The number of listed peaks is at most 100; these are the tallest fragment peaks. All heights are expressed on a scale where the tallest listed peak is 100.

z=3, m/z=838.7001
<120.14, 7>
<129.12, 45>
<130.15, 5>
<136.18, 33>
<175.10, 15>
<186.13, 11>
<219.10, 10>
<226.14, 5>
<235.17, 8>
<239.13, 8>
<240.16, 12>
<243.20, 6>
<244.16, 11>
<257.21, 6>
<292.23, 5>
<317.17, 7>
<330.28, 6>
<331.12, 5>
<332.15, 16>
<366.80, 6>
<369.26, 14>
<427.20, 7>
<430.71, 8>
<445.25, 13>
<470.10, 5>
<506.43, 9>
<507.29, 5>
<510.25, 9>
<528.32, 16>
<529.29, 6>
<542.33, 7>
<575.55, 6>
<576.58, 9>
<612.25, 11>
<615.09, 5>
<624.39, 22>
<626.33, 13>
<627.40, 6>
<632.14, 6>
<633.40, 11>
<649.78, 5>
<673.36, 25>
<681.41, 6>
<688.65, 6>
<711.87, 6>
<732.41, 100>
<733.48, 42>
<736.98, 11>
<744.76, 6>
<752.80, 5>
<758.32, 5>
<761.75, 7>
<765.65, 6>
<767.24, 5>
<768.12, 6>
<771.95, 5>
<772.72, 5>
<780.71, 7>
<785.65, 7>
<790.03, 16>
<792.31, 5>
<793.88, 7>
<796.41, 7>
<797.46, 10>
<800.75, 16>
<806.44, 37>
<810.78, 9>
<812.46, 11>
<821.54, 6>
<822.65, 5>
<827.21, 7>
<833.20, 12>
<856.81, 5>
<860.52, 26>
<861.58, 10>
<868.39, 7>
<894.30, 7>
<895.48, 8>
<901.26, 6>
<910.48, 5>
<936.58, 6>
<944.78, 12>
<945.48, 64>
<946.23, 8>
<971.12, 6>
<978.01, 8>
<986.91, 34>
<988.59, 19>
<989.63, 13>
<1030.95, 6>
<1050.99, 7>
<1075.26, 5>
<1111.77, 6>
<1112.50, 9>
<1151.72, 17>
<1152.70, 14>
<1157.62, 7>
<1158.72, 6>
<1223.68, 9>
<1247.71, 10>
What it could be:
#1 DSGGKT[Phospho]PGDFSYAYQKPEETTR: 0.98
Precursor error: +1.5 ppm; Intensity explained: 48%; Bonds covered: 11 of 21; Source protein: Microtubule-associated protein 1B (MAP1B, P46821); Position in protein: 1859-1880; Species: Homo sapiens; Residues the ladder does not order: S2-G4, P7-D9, S11-A13, P17-E18, E19-R22
Peaks accounted for: 120.14 (immonium F) | 136.18 (immonium Y) | 175.10 (y1 or a2) | 317.17 (b4) | 366.80 (y6(2+)) | 430.71 (y7(2+)) | 445.25 (b5) | 506.43 (y4) | 528.32 (b6-98) | 529.29 (b6-98 iso1) | 576.58 (y9(2+)) | 626.33 (b6) | 627.40 (b6 iso1) | 633.40 (b13-98(2+)) | 673.36 (b13-18(2+)) | 732.41 (y6) | 733.48 (y6 iso1) | 736.98 (y12(2+)) | 797.46 (b9-98) | 800.75 (y21(3+)) | 806.44 (prec-98(3+)) | 810.78 (y13(2+)) | 860.52 (y7) | 861.58 (y7 iso1) | 895.48 (b9) | 986.91 (y17-98(2+)) | 988.59 (y8) | 989.63 (y8 iso1) | 1112.50 (b11-17) | 1151.72 (y9) | 1152.70 (y9 iso1)

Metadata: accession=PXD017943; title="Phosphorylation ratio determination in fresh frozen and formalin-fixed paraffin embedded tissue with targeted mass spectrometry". This sample is of Homo sapiens origin. Sample details: material: formalin-fixed paraffin-embedded brain tissue; clinical group: glioblastoma multiforme. Which instrument? Orbitrap Fusion Lumos. Low-resolution MS/MS; allow 0.5 m/z on fragment masses.